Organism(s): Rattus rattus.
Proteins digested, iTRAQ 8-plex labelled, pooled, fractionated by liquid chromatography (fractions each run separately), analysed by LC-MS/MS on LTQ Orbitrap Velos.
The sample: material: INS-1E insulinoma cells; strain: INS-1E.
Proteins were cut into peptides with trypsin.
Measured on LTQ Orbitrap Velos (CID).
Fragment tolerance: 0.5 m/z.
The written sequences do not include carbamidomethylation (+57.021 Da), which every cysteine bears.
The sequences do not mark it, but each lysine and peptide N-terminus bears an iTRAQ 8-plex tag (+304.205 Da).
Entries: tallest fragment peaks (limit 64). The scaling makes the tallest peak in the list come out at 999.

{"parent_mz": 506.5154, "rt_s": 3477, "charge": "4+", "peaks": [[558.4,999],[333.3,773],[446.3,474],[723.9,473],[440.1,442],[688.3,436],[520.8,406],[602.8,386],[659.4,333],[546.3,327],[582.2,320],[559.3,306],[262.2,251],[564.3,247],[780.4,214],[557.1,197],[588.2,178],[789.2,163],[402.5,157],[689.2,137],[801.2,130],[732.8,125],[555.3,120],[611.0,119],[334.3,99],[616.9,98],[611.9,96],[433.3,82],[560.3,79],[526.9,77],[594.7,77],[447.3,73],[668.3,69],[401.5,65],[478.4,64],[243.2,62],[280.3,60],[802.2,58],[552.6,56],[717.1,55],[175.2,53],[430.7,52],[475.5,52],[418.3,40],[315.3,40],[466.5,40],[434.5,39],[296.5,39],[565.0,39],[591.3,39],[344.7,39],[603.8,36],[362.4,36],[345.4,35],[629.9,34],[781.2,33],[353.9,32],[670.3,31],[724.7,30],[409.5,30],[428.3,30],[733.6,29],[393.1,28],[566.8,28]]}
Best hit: GAGTDENCLIEILASR, 0.99
Error: -1.7 ppm
Bonds covered: 10 of 15
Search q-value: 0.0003
Measured neutral mass: 2022.032 Da
Stretches of unproven order: G1-A2, G3-T4, E6-C8
Assigned peaks: 175.2 is y1; 262.2 is y2; 333.3 is y3; 428.3 is y4-H2O; 433.3 is b2; 446.3 is y4; 447.3 is y4 M+1; 546.3 is b8-H2O^2+; 555.3 is b8^2+; 591.3 is b4; 602.8 is b9-H2O^2+; 659.4 is y11^2+; 688.3 is y6; 689.2 is y6 M+1; 717.1 is y12^2+; 723.9 is b11-H2O^2+; 732.8 is b11^2+; 780.4 is b12-H2O^2+; 789.2 is b12^2+